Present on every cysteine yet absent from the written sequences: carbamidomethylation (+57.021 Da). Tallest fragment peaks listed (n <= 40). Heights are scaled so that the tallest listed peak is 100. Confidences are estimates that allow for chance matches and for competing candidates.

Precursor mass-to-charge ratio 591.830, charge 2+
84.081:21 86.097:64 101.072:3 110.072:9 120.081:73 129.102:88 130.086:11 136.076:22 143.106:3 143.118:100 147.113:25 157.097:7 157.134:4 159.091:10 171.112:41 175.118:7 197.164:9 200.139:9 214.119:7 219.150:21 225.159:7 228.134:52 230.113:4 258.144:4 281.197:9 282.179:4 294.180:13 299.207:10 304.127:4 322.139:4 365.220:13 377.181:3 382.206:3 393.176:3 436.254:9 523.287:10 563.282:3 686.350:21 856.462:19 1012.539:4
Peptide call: GIGVGIYSAAFK, 99%
Modified residues: none
Formula: C56H87N13O15
Monoisotopic mass: 1181.6445 Da
Intensity explained: 85%
Bond coverage: 9 of 11
Peak labels:
y1	147.113
y2	294.180
y3	365.220
y4	436.254
y5	523.287
y6	686.350
y8	856.462
y10	1012.539
b2	171.112
b3	228.134
y1-H2O	129.102
y1-NH3	130.086
a2	143.118
a3	200.139
internal GV	157.097
internal GVG	214.119
internal SAA	230.113
internal YSA-H2O	304.127
internal YSA	322.139
internal SAAF	377.181
internal YSAA	393.176
immonium K-NH3	84.081
immonium L/I	86.097
immonium F	120.081
immonium Y	136.076

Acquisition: The biological source of the sample is Hyphomicrobium sp. MC8b. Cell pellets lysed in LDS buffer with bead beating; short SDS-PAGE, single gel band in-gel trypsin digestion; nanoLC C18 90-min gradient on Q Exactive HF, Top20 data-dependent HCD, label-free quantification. Conditions of this sample: strain: MC8b; material: cells; medium: mineral minimal medium; time: exponential phase; genome: PRJEB40967. The protein sample was treated with trypsin for digestion. The spectra were recorded on Q Exactive HF.